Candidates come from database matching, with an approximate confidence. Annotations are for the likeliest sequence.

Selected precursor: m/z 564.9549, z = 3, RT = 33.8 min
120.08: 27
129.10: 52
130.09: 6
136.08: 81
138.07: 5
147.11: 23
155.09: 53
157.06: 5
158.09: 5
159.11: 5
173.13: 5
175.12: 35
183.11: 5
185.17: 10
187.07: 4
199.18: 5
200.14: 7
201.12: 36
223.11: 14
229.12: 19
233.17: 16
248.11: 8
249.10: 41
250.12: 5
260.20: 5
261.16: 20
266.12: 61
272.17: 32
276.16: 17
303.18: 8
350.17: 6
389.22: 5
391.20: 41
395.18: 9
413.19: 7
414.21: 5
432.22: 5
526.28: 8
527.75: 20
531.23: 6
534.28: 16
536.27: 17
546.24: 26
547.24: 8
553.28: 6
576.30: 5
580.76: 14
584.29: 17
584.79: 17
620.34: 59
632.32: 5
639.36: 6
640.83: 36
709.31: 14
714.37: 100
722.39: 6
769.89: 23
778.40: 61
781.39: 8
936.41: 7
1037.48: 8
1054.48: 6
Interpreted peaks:
| m/z | ion |
|---|---|
| 175.12 | y1 |
| 276.16 | y4^2+ |
| 781.39 | y6 |
| 391.20 | y6^2+ |
| 1054.48 | y9 |
| 527.75 | y9^2+ |
| 584.29 | y10^2+ |
| 640.83 | y11^2+ |
| 714.37 | y12^2+ |
| 778.40 | y13^2+ |
| 266.12 | b2 |
| 413.19 | b3 |
| 526.28 | b4 |
| 639.36 | b5 |
| 158.09 | y1-NH3 |
| 534.28 | y4-NH3 |
| 936.41 | y8-NH3 |
| 632.32 | y11-NH3^2+ |
| 769.89 | y13-NH3^2+ |
| 248.11 | b2-H2O |
| 249.10 | b2-NH3 |
| 395.18 | b3-H2O |
| 722.39 | b6-H2O |
| 187.07 | internal Q[Deamidated]G |
| 233.17 | internal FL-CO |
| 261.16 | internal FL |
| 389.22 | internal QFL |
| 120.08 | immonium F |
| 136.08 | immonium Y |
| 584.79 | y10^2+ isotope |
Suggested sequence: HQFLLTGDTQ[Deamidated]GRYR
Match confidence: confident, 98%
Other contenders: none close
Modified residues: deamidation on Q10
Molecular formula: C74H113N23O23
Calculated mass: 1691.8380 Da
Explained intensity: 60%
Bond coverage: 8 of 13
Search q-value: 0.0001
Species: Homo sapiens
Order not fixed by the main ion series: T6-D8, T9-Q10, G11-Y13

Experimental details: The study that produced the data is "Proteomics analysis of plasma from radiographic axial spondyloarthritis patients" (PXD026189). Sample species: Homo sapiens. Recorded for this sample: material: depleted plasma; treatment: adalimumab; clinical group: axial spondyloarthritis, non-responder. Digestion was done with trypsin. Tandem mass spectra were obtained on Q Exactive HF.